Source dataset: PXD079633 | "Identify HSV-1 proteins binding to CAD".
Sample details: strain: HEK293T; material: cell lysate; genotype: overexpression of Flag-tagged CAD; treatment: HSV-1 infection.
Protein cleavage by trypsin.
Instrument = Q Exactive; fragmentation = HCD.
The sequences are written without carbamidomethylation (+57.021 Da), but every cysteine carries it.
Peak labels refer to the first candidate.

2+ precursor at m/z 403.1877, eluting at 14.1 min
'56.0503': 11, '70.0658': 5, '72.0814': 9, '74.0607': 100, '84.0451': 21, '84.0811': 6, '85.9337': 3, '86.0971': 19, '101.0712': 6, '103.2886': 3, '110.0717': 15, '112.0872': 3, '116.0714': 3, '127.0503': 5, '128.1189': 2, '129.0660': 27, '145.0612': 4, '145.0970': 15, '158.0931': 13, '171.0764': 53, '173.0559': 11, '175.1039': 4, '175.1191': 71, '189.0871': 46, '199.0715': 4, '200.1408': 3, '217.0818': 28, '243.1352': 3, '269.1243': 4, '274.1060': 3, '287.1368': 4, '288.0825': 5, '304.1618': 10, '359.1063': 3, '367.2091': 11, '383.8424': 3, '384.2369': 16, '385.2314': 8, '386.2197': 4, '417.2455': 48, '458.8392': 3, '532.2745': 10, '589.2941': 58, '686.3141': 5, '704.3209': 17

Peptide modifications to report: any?
No modifications to list.

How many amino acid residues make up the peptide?
Its length is 7 residues.

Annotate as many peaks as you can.
74.0607 a1 | 84.0451 Imm-E-H2O | 86.0971 Imm-L/I | 112.0872 Imm-R-NH3 | 145.0612 int. DG-CO | 158.0931 y1-NH3 | 173.0559 int. DG | 175.1191 y1 | 189.0871 a2 | 199.0715 b2-H2O | 217.0818 b2 | 243.1352 int. LE | 274.1060 b3 | 287.1368 y2-NH3 | 288.0825 int. DGD | 304.1618 y2 | 417.2455 y3 | 532.2745 y4 | 589.2941 y5 | 686.3141 y6-H2O | 704.3209 y6

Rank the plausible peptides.
TDGDLER
Estimated probability: 0.99

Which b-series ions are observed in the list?
b2 and b3.

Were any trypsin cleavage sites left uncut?
None.

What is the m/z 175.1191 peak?
The signal at m/z 175.1191 is annotated y1: the last residue (R), charge 1+.

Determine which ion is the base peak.
Peak at m/z 74.0607, assigned a1: the first residue (T), charge 1+, minus CO.